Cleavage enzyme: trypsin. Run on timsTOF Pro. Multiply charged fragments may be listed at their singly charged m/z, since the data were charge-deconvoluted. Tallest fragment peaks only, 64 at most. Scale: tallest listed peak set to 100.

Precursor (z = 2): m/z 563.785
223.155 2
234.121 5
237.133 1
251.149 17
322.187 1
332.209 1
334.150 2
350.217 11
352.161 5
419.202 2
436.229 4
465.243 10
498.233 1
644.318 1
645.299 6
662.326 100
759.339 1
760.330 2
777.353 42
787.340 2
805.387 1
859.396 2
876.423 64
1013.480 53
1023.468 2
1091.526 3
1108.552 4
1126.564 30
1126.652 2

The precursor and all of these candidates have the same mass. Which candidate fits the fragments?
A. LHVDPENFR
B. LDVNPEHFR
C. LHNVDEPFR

It is A, LHVDPENFR.

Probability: 0.99
Assignments:
223.155 a2
237.133 internal HV
251.149 b2
322.187 y2
332.209 b3-H2O
350.217 b3
352.161 internal HVD
419.202 y3-NH3
436.229 y3
465.243 b4
498.233 y8-H2O++
644.318 y5-H2O
645.299 y5-NH3
662.326 y5
759.339 y6-H2O
760.330 y6-NH3
777.353 y6
805.387 b7
859.396 y7-NH3
876.423 y7
1013.480 y8
1126.564 prec